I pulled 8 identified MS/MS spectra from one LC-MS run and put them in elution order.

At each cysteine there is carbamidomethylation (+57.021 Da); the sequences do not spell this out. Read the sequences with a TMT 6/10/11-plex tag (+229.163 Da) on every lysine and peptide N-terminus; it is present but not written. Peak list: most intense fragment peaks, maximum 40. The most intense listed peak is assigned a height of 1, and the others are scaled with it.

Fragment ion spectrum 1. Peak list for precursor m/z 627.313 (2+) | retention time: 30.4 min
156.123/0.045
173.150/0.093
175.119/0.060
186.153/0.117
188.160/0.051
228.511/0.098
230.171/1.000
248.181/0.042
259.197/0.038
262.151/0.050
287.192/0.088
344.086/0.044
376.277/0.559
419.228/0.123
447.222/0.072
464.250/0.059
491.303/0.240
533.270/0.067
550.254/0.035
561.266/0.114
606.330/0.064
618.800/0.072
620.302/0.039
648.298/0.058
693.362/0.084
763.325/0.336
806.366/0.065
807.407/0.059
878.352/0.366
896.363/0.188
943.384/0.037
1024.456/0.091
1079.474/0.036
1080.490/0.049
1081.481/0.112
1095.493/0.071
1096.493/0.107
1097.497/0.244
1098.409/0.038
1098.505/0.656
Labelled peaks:
230.17,cleaved tag
259.20,a1
287.19,b1
376.28,y1
419.23,a2
447.22,b2
491.30,y2
533.27,a3
561.27,b3
606.33,y3
618.80,precursor-NH3++
620.30,a4
648.30,b4
693.36,y4
763.33,b5
807.41,y5
878.35,b6
Possible sequences:
1. GCNSDDK (confidence 99%)
Formula: C44[13C]8H86N12[15N]2O19S
Monoisotopic mass: 1252.6123 Da
Matched intensity: 59%
Backbone bonds with an ion: 6 of 6

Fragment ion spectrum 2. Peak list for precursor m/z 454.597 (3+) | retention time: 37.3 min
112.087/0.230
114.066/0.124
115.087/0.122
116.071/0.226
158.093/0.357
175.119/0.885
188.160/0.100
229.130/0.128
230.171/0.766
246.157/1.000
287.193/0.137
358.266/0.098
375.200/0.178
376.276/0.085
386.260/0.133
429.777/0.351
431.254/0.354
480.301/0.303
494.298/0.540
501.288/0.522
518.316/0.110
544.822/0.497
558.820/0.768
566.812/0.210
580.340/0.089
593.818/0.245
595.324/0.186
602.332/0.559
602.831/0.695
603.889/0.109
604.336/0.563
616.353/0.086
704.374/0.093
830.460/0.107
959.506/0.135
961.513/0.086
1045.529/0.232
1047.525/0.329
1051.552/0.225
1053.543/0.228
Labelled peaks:
112.09,imm R-NH3
158.09,y1-NH3
175.12,y1
229.13,y2-NH3
230.17,cleaved tag
246.16,y2
287.19,b1
358.27,a2
375.20,y3
386.26,b2
429.78,b4++
431.25,y5++
494.30,b5++
501.29,b3
558.82,b6++
602.33,internal DKE
616.35,internal KEE
959.51,y6-NH3
Possible sequences:
1. GVDKEEAR (confidence 99%)
Formula: C52[13C]8H102N14[15N]2O19
Monoisotopic mass: 1360.7716 Da
Matched intensity: 59%
Backbone bonds with an ion: 7 of 7

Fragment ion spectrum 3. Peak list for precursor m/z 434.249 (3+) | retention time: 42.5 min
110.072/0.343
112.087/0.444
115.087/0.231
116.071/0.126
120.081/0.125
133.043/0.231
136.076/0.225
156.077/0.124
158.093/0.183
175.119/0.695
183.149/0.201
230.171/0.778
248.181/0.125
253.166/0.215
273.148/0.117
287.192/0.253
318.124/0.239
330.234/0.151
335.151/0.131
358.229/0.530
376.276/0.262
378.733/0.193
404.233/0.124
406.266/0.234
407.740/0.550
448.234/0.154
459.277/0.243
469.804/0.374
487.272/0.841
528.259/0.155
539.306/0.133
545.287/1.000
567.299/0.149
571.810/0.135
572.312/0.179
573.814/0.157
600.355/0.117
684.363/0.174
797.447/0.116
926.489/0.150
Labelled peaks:
112.09,imm R-NH3
133.04,imm C(cam)
158.09,y1-NH3
175.12,y1
230.17,cleaved tag
273.15,y4++
318.12,y2-NH3
330.23,a1
335.15,y2
358.23,b1
378.73,b4++
407.74,y6++
448.23,y3
459.28,a2
487.27,b2
528.26,y4-NH3
545.29,y4
600.36,b3
684.36,y5-NH3
797.45,y6-NH3
926.49,y7-NH3
Possible sequences:
1. QEIRPICR (confidence 99%)
Formula: C52[13C]4H98N17[15N]O15S
Monoisotopic mass: 1299.7284 Da
Matched intensity: 66%
Backbone bonds with an ion: 7 of 7

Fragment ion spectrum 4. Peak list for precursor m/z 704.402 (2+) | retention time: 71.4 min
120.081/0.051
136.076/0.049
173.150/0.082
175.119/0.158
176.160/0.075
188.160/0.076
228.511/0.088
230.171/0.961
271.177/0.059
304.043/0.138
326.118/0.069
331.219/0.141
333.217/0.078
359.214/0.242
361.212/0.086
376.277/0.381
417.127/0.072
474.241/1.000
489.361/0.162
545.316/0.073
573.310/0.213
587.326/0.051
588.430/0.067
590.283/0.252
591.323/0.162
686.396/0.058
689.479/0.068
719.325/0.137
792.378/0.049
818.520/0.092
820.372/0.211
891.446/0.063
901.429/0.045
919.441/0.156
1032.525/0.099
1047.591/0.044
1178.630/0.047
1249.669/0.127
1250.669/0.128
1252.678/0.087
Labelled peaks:
230.17,cleaved tag
333.22,a1
361.21,b1
376.28,y1
489.36,y2
588.43,y3
590.28,b3
689.48,y4
719.33,b4
792.38,a5
818.52,y5
820.37,b5
891.45,a6
901.43,b6-H2O
919.44,b6
1032.53,b7
1047.59,y7
Possible sequences:
1. MNDETVIK (confidence 99%)
Formula: C55[13C]8H108N12[15N]2O19S
Monoisotopic mass: 1406.7845 Da
Matched intensity: 48%
Backbone bonds with an ion: 6 of 7

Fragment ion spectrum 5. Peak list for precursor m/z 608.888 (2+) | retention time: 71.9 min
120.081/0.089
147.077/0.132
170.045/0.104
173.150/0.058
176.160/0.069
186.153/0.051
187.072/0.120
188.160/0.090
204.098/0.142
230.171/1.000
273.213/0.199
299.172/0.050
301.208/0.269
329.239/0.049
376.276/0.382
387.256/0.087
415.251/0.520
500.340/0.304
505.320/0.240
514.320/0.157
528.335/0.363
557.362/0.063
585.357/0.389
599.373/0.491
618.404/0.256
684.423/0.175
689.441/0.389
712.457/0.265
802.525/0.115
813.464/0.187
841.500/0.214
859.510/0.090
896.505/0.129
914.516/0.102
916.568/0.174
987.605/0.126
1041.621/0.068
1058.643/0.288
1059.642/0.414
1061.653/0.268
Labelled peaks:
230.17,cleaved tag
273.21,a1
299.17,internal NIA
301.21,b1
376.28,y1
387.26,a2
415.25,b2
500.34,a3
505.32,y2
528.34,b3
599.37,b4
618.40,y3
689.44,y4
712.46,b5
802.53,y5
841.50,b6
916.57,y6
Possible sequences:
1. ANIALEK (confidence 99%)
Formula: C49[13C]8H99N11[15N]2O15
Monoisotopic mass: 1215.7593 Da
Matched intensity: 61%
Backbone bonds with an ion: 6 of 6

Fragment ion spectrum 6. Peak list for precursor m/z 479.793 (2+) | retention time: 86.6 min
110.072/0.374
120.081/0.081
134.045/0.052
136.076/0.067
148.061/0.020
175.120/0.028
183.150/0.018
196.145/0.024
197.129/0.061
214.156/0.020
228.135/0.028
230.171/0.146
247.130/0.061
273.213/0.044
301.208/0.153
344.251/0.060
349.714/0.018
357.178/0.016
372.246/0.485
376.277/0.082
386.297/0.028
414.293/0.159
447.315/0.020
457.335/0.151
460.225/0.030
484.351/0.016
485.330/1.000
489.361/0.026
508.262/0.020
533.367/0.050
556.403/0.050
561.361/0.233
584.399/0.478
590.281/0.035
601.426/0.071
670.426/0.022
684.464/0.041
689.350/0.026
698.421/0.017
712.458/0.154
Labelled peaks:
134.05,y1
228.14,internal VQ
230.17,cleaved tag
247.13,y2
273.21,a1
301.21,b1
344.25,a2
357.18,y3-H2O
372.25,b2
457.34,a3
485.33,b3
556.40,a4
584.40,b4
684.46,a5
712.46,b5
Possible sequences:
1. AAIVQID (confidence 99%)
Formula: C40[13C]4H76N9[15N]O13
Monoisotopic mass: 957.5698 Da
Matched intensity: 65%
Backbone bonds with an ion: 6 of 6

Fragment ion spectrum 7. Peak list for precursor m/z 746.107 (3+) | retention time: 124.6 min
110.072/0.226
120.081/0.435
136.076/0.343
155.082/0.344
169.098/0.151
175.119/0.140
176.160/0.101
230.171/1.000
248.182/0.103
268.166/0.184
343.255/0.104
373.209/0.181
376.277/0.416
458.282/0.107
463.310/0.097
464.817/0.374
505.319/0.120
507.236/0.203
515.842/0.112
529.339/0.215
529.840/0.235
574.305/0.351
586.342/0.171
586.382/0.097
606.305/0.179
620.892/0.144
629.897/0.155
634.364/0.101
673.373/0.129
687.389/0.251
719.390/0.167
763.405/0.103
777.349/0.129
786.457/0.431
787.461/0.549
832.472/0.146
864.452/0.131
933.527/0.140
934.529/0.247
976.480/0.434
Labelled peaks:
230.17,cleaved tag
343.26,b1
376.28,y1
464.82,b4++
505.32,y2
529.34,b5++
529.84,b5++ isotope
634.36,y3
763.41,y4
864.45,y5
Possible sequences:
1. LKLDEISLTEEEK as its M+2 isotope (confidence 99%)
Formula: C91[13C]12H175N18[15N]3O32
Monoisotopic mass: 2233.3026 Da
Matched intensity: 30%
Backbone bonds with an ion: 8 of 12

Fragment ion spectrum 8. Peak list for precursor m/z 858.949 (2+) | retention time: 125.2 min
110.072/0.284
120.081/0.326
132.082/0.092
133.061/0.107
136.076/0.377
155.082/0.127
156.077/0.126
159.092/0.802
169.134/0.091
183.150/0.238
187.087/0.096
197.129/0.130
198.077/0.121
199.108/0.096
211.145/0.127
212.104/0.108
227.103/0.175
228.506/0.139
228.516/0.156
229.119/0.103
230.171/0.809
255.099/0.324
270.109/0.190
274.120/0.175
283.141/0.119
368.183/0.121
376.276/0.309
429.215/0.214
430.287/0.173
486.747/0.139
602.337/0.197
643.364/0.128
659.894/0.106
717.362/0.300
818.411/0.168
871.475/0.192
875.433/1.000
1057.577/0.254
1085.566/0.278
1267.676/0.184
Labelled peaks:
133.06,y1
159.09,imm W
229.12,y2-NH3
230.17,cleaved tag
602.34,b4
717.36,b5
818.41,b6
875.43,b7
1057.58,a9
1085.57,b9
1267.68,b11-H2O
Possible sequences:
1. GVTDDTGPLLSWIN (confidence 85%)
2. anything else (confidence 15%)
Formula: C74[13C]4H122N17[15N]O25
Monoisotopic mass: 1715.8933 Da
Matched intensity: 46%
Backbone bonds with an ion: 6 of 13

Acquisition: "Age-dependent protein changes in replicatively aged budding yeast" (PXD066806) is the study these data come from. Species of origin: Saccharomyces cerevisiae. Nuclei isolated with a kit, bead-beaten in urea buffer, reduced, alkylated, methanol/chloroform precipitated, trypsin digested, C18 desalted, TMT labelled and pooled; nano C18 LC, 2 h gradient, Q Exactive HF-X, HCD MS2. Recorded for this sample: strain: BY4743 (diploid); material: isolated nuclei. The protease here was trypsin.